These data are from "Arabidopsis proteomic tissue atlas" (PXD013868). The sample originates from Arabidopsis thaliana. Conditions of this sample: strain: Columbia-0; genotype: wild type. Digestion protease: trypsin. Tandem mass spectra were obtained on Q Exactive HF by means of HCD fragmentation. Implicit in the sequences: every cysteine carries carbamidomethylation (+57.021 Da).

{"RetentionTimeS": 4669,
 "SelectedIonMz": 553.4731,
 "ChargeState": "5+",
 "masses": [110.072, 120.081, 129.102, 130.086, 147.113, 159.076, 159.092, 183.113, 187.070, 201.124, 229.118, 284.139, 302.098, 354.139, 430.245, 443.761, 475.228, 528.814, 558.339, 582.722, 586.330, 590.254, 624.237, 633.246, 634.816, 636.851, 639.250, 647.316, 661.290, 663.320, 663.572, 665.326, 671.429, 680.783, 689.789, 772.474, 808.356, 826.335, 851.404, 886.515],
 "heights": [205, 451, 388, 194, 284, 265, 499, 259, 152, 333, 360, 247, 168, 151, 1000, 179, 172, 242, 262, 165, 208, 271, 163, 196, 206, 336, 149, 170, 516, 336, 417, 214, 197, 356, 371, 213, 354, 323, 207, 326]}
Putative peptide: LDADAHEVHCETLTDGLNTLKPWK - 99%
PTMs: only the fixed ones
Calculated mass: 2762.3334 Da
Error: -1.5 ppm
Bonds covered: 11 of 23
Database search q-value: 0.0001
Order not fixed by the main ion series: L1-D2, A3-T12, G16-L17, P22-W23
Ions assigned:
- y1, 147.11
- y3, 430.25
- y4, 558.34
- y5, 671.43
- y6, 772.47
- y7, 886.52
- y7++, 443.76
- y9++, 528.81
- y10++, 586.33
- y11++, 636.85
- b2, 229.12
- b12++, 689.79
- y1-H2O, 129.10
- y1-NH3, 130.09
- b12-H2O++, 680.78
- a2, 201.12
- internal DA-CO, 159.08
- internal DA, 187.07
- internal PW, 284.14
- internal DAD, 302.10
- immonium H, 110.07
- immonium W, 159.09
Probably mixed in: DHTPTLWFADNGER, charge 3, m/z 553.59; its peaks: b3 354.14, y4 475.23, y5 590.25, y6 661.29, b6 665.33, y7 808.36, b7 851.40